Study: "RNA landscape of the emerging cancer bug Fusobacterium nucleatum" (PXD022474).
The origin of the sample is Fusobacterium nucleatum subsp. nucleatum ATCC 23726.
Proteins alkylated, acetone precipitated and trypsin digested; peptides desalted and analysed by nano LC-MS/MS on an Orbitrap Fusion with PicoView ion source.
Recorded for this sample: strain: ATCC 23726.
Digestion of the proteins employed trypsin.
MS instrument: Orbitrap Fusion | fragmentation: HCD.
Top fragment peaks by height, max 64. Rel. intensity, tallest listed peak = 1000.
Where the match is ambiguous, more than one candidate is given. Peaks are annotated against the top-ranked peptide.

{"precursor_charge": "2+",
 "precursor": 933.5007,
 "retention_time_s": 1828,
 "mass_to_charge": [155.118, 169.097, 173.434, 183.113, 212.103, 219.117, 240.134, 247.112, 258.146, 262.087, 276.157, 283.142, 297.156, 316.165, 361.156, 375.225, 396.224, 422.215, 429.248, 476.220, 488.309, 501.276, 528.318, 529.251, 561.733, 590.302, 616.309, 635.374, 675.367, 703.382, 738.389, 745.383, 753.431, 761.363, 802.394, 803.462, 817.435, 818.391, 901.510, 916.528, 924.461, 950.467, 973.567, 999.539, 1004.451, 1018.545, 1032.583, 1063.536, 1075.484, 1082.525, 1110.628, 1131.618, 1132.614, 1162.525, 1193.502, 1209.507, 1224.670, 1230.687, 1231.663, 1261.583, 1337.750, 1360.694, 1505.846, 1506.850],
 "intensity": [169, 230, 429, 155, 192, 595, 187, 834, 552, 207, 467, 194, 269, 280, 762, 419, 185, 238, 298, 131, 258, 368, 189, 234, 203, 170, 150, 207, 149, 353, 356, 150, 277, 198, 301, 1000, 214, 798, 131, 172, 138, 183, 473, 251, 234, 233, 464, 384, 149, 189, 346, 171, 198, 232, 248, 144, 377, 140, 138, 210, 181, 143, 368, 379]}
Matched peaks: y2 +EK (276.157), y3 +V (375.225), y4 +L (488.309), y5 +F (635.374), y7 +PA (803.462), y9 +GL (973.567), y10 +H (1110.628), y11 +N (1224.670), y12 +I (1337.750), y14 +PA (1505.846), y14 2+ (753.431), b2 +M[+15.9949]V (247.112), b3 +N (361.156), b5 +PA (529.251), b9 (950.467), b10 +L (1063.536), b12 2+ +PA (616.309), y2-H2O (258.146), b2-CH4SO (183.113), b3-CH4SO (297.156), b10-CH4SO (999.539), b13-H2O (1360.694), a2 (219.117), int. PA (169.097), int. NP (212.103), int. NPA (283.142), int. PAF (316.165), int. NPAI (396.224), int. INHG (422.215), int. LPAF (429.248), int. PAFLV (528.318), int. PAINHG (590.302), y14 13C (1506.850)
Suggested sequence: M[+15.9949]VNPAINHGLPAFLVEK [0.99]
PTMs: oxidation on M1
Molecular formula: C85H136N22O23S
Precursor mass error: -0.0 ppm
Intensity explained: 60%
Backbone bonds with an ion: 12 of 16
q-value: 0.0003
Observed mass: 1864.987 Da
Stretches of unproven order: M1-V2, P4-A5, P11-A12, E16-K17